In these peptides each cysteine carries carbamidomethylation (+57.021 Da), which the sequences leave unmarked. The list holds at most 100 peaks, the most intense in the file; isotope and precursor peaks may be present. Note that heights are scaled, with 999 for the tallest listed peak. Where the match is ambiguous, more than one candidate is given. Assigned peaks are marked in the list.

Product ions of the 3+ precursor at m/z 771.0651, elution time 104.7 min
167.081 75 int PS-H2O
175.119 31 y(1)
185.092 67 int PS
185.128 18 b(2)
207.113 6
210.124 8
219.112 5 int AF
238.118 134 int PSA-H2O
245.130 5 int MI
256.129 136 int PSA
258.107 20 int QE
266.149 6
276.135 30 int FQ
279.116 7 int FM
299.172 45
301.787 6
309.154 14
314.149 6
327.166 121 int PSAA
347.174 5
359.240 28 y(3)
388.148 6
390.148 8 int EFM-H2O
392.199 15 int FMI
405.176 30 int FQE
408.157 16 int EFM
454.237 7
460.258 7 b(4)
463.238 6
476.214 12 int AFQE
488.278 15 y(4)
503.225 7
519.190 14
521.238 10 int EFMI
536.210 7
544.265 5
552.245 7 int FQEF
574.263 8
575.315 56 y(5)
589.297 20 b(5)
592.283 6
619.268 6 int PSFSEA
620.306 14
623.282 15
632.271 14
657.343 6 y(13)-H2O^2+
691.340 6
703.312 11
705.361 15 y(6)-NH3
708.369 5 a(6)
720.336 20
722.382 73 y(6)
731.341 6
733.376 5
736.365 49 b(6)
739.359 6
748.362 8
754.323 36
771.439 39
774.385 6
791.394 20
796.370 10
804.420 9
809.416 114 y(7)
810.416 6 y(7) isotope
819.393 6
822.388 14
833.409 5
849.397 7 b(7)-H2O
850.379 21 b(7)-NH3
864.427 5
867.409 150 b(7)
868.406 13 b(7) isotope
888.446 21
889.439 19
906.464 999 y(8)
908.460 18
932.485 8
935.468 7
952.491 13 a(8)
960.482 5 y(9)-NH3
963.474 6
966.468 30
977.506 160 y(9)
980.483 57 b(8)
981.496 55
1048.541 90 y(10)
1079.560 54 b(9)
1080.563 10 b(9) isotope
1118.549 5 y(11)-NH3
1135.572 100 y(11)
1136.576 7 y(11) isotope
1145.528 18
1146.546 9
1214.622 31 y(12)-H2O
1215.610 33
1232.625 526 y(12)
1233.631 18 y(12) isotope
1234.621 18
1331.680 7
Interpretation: LAFQEFMIVPSAAPSFSEALR [99%]
Modifications: none | Formula: C107H163N25O30S | Intensity explained: 84% | Cleavages seen: 17 of 20 | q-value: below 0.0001 | Protein match: Enolase (SMACR_00379, A0A8S8ZQ61) | Species: Sordaria macrospora | Residues the ladder does not order: L1-A2, F3-Q4, A19-L20

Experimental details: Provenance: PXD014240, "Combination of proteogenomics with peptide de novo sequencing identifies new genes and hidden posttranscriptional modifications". The sample analysed here came from Sordaria macrospora. The peptides result from digestion with trypsin.